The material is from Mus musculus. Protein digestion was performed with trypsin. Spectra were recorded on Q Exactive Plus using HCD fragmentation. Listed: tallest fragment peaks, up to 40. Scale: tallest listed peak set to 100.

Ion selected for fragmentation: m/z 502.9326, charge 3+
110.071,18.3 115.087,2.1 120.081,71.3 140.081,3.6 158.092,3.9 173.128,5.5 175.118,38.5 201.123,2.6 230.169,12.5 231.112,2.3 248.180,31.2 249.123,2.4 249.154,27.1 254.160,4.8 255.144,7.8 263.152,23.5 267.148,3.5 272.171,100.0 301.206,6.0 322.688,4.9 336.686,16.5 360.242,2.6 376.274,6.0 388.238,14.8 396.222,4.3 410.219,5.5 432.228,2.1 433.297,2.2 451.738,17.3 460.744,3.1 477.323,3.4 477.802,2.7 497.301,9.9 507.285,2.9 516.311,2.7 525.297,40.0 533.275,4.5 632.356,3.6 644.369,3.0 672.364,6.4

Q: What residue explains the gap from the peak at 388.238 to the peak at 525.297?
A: That is a gap of 137.059, so it matches histidine (H) (residue mass 137.059).

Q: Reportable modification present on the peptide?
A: Yes. Present: a TMT 6/10/11-plex tag on the N-terminus.

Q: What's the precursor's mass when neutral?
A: The value is 1505.776 Da, the product of (m/z − 1.00728) and 3.

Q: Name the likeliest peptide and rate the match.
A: {"(tmt)-ASHFFTVTDPR": 0.99}

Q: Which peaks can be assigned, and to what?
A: 110.071 imm(H); 120.081 imm(F); 158.092 y1-NH3; 173.128 internal TV-CO; 175.118 y1; 201.123 internal TV; 230.169 whole tag; 231.112 internal FT-H2O; 249.123 internal FT; 254.160 y2-H2O; 255.144 y2-NH3; 263.152 b3 2+; 272.171 y2; 301.206 b1; 336.686 b4 2+; 360.242 a2; 388.238 b2; 410.219 b5 2+; 451.738 b6-H2O 2+; 460.744 b6 2+; 497.301 a3; 507.285 b3-H2O; 525.297 b3; 644.369 a4; 672.364 b4

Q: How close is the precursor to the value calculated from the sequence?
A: A theoretical m/z of 502.9349 puts the error at -4.6 ppm.

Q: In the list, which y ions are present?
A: y1 and y2.

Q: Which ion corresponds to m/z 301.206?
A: m/z 301.206 is labelled b1, which refers to the first residue (A), charge 1+.